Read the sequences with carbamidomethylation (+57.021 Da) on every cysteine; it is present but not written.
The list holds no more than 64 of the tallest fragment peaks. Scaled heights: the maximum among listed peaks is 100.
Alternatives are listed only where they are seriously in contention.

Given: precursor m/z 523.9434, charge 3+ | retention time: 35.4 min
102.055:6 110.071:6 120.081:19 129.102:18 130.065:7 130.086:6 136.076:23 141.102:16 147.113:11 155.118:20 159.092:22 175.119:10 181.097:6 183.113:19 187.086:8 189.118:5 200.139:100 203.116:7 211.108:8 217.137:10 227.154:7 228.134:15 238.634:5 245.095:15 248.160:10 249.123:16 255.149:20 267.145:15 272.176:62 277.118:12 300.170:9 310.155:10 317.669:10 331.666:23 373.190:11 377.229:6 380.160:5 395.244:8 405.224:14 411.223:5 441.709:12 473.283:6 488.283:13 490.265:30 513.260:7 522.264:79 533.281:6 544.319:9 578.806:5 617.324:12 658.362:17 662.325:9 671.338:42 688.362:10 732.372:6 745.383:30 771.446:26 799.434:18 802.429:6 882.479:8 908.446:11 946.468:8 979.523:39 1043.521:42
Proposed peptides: {"NIWIPM(ox)KPYYTK": "confident"}
Theoretical neutral mass: 1568.8061 Da
Precursor mass error: +1.4 ppm
Source protein: ATP synthase F(0) complex subunit j, mitochondrial (ATP5MJ, P56378)
Protein positions: 8-19
Species: Homo sapiens
Observed mass: 1568.808 Da
Peak annotations:
| m/z | ion |
|---|---|
| 147.113 | y1 |
| 248.160 | y2 |
| 411.223 | y3 |
| 671.338 | y5 |
| 799.434 | y6 |
| 946.468 | y7 |
| 1043.521 | y8 |
| 522.264 | y8++ |
| 578.806 | y9++ |
| 228.134 | b2 |
| 129.102 | y1-H2O |
| 130.086 | y1-NH3 |
| 979.523 | y8-CH4SO |
| 490.265 | y8-CH4SO++ |
| 513.260 | y8-H2O++ |
| 211.108 | b2-NH3 |
| 200.139 | a2 |
| 245.095 | int(PM(ox)) |
| 272.176 | int(IW-CO) |
| 300.170 | int(IW) |
| 373.190 | int(PM(ox)K) |
| 136.076 | Imm-Y |
| 159.092 | Imm-W |

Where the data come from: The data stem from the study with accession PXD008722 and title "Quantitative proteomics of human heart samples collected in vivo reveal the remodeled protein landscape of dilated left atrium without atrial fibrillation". Source organism: Homo sapiens. Conditions of this sample: material: right atrium biopsy; clinical group: mitral valve regurgitation; fraction: 7. The digestion used trypsin. MS/MS on Q Exactive, fragmentation by HCD.